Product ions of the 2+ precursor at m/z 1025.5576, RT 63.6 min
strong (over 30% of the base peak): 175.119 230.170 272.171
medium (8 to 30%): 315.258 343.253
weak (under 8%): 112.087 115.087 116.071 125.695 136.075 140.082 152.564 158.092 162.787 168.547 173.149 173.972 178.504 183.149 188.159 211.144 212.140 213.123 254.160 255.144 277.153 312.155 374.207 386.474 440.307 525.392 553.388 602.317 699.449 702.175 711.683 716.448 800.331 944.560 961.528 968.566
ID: [TMT6plex]-LPIYLDYSATTPVDPR
Estimated confidence: 90%
Modified residues: a TMT 6/10/11-plex tag on the N-terminus
Molecular formula: C92[13C]4H149N20[15N]O28
Mass error: +1.0 ppm
Explained intensity: 87%
Backbone bonds with an ion: 7 of 15
Measured neutral mass: 2049.101 Da
Peak labels: 112.09 [imm(R-NH3)], 136.08 [imm(Y)], 158.09 [y1-NH3], 175.12 [y1], 183.15 [int. PI-CO], 211.14 [int. PI], 230.17 [whole tag], 254.16 [y2-H2O], 255.14 [y2-NH3], 272.17 [y2], 277.15 [int. IY], 312.16 [int. PVD], 315.26 [a1], 343.25 [b1], 374.21 [int. PIY], 440.31 [b2], 525.39 [a3], 553.39 [b3], 602.32 [int. PIYLD], 716.45 [b4], 944.56 [b6]

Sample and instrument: Digestion of the proteins employed trypsin.